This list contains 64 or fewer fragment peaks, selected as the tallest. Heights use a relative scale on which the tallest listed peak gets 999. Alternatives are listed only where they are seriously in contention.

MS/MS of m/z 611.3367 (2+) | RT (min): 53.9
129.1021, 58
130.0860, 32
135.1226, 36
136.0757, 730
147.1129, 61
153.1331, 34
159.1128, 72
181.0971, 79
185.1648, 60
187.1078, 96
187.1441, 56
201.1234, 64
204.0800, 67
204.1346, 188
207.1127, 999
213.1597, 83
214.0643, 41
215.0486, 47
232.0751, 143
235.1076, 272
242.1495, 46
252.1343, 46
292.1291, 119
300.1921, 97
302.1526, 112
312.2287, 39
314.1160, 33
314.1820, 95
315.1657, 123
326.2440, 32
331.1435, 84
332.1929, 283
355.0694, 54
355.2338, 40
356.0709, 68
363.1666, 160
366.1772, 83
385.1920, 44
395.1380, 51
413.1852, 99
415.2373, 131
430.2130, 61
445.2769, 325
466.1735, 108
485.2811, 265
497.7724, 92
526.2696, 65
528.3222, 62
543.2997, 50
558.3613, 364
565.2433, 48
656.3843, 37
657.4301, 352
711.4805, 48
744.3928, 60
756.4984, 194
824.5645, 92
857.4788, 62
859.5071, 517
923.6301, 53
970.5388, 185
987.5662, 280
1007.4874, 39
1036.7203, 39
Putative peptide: AYQCVVLLQGK (prob. 0.99)
PTMs: none
Source protein: Arginine--tRNA ligase, cytoplasmic (RARS1, P54136)
Organism: Homo sapiens
Measured neutral mass: 1220.659 Da
Identified fragments:
129.1021, 58 <y1-H2O>
130.0860, 32 <y1-NH3>
135.1226, 36 <?>
136.0757, 730 <Imm-Y>
147.1129, 61 <y1>
153.1331, 34 <?>
159.1128, 72 <?>
181.0971, 79 <?>
185.1648, 60 <internal VL-CO>
187.1078, 96 <y2-NH3>
187.1441, 56 <?>
201.1234, 64 <?>
204.0800, 67 <internal QC-CO>
204.1346, 188 <y2>
207.1127, 999 <a2>
213.1597, 83 <internal VL>
214.0643, 41 <?>
215.0486, 47 <?>
232.0751, 143 <internal QC>
235.1076, 272 <b2>
242.1495, 46 <internal LQ>
252.1343, 46 <?>
292.1291, 119 <internal YQ>
300.1921, 97 <?>
302.1526, 112 <internal CVV>
312.2287, 39 <internal VVL>
314.1160, 33 <?>
314.1820, 95 <y3-H2O>
315.1657, 123 <y3-NH3>
326.2440, 32 <internal VLL>
331.1435, 84 <internal QCV>
332.1929, 283 <y3>
355.0694, 54 <?>
355.2338, 40 <internal LLQ>
356.0709, 68 <?>
363.1666, 160 <b3>
366.1772, 83 <?>
385.1920, 44 <?>
395.1380, 51 <internal YQC>
413.1852, 99 <?>
415.2373, 131 <internal CVVL>
430.2130, 61 <internal QCVV>
445.2769, 325 <y4>
466.1735, 108 <b4>
485.2811, 265 <?>
497.7724, 92 <?>
526.2696, 65 <?>
528.3222, 62 <?>
543.2997, 50 <?>
558.3613, 364 <y5>
565.2433, 48 <b5>
656.3843, 37 <?>
657.4301, 352 <y6>
711.4805, 48 <?>
744.3928, 60 <?>
756.4984, 194 <y7>
824.5645, 92 <?>
857.4788, 62 <?>
859.5071, 517 <y8>
923.6301, 53 <?>
970.5388, 185 <y9-NH3>
987.5662, 280 <y9>
1007.4874, 39 <?>
1036.7203, 39 <?>

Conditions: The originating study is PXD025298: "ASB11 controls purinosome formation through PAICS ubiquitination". Organism: Homo sapiens. The sample: material: kidney cells; treatment: proteasome inhibitor MG132; dose: 1 mM; time: 16 hours; medium: SILAC DMEM with 10% dialyzed fetal bovine serum; extract: K-ε-GG ubiquitin remnant peptide enrichment; method: SILAC (heavy Arg10/Lys6 vs light), Orbitrap Elite; silac mix: ASB11 overexpression (heavy) vs empty vector (light). Peptides were generated by digestion with trypsin. The peptide ions were fragmented by HCD.